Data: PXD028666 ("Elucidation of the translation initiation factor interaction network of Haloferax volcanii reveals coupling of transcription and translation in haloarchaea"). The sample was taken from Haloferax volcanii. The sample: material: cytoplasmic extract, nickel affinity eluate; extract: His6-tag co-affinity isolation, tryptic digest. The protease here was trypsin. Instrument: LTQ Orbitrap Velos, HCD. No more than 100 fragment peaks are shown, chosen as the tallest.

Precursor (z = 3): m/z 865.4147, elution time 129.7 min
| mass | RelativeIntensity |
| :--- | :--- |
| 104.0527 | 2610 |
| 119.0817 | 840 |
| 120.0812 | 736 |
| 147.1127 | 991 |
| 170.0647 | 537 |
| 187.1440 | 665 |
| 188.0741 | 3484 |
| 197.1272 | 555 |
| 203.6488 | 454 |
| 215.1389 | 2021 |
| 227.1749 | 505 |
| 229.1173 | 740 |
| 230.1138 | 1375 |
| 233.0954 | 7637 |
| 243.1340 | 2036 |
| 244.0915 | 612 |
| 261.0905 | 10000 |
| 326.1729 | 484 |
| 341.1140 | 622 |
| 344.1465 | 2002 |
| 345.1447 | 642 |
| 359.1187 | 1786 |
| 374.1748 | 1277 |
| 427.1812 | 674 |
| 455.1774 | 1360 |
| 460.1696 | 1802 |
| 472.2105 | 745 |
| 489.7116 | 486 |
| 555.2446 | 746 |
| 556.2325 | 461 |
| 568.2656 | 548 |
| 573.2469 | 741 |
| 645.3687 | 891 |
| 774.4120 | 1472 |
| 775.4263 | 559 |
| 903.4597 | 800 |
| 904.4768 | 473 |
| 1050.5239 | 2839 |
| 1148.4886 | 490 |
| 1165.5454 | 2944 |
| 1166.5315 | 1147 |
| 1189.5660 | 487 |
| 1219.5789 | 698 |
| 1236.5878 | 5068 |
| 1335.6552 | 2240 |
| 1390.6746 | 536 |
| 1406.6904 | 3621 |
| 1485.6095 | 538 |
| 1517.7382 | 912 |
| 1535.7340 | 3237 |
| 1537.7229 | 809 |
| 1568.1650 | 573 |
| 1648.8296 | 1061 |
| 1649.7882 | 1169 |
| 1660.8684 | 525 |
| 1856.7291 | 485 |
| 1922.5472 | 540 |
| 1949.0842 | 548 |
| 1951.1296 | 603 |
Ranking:
  MELTQDDLLEAVADFEERDNLK [almost certain]
Modifications: none; Calculated mass: 2593.2218 Da; Mass error: +0.2 ppm; Share of listed intensity explained: 72%; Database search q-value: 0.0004; Neutral mass: 2593.222 Da; Residues the ladder does not order: M1-E2, T4-L8, R18-L21
Fragment annotation: 147.11 is y1+, 645.37 is y5+, 774.41 is y6+, 903.46 is y7+, 1050.52 is y8+, 1165.55 is y9+, 1236.59 is y10+, 1335.66 is y11+, 1406.69 is y12+, 1535.73 is y13+, 1648.83 is y14+, 261.09 is b2+, 374.17 is b3+, 233.10 is a2+, 187.14 is int(LT-CO), 197.13 is int(LT-H2O), 215.14 is int(LT), 227.17 is int(LL), 229.12 is int(DL), 230.11 is int(TQ), 243.13 is int(EL), 244.09 is int(QD), 344.15 is int(DDL), 359.12 is int(QDD), 460.17 is int(TQDD), 104.05 is imm(M), 120.08 is imm(F)